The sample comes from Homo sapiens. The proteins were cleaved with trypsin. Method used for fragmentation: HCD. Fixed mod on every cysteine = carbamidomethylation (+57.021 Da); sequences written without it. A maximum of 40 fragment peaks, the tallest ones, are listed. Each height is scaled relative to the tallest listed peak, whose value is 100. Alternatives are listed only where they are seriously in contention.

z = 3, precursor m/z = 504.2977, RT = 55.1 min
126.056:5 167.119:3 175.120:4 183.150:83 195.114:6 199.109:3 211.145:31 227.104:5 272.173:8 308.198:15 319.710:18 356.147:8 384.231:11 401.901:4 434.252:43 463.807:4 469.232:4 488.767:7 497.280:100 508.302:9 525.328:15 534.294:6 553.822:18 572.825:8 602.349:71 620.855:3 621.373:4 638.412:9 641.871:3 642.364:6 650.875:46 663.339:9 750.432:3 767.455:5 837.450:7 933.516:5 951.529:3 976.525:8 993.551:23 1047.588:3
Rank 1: PLPPLPEELPRPR - 99%
Modified residues: none | Monoisotopic mass: 1509.8667 Da | Error: +3.0 ppm | Explained intensity: 93% | Order not fixed by the main ion series: P1-L2, P6-E7, P10-R11
Peak identities:
497.280 y8 2+
183.150 a2
602.349 y10 2+
650.875 y11 2+
434.252 y11 3+
211.145 b2
993.551 y8
553.822 y9 2+
319.710 y5 2+
308.198 b3
525.328 y4
384.231 y6 2+
663.339 internal-PPLPEE
638.412 y5
508.302 y4-NH3
272.173 y2
356.147 internal-PEE
976.525 y8-NH3
488.767 y8-NH3 2+
642.364 y11-NH3 2+
534.294 internal-PPLPE
195.114 internal-PP
767.455 y6
227.104 internal-PE
401.901 y10 3+
175.120 y1
469.232 internal-LPEE
641.871 y11-H2O 2+
750.432 y6-NH3
167.119 internal-PP-CO
199.109 internal-PE-CO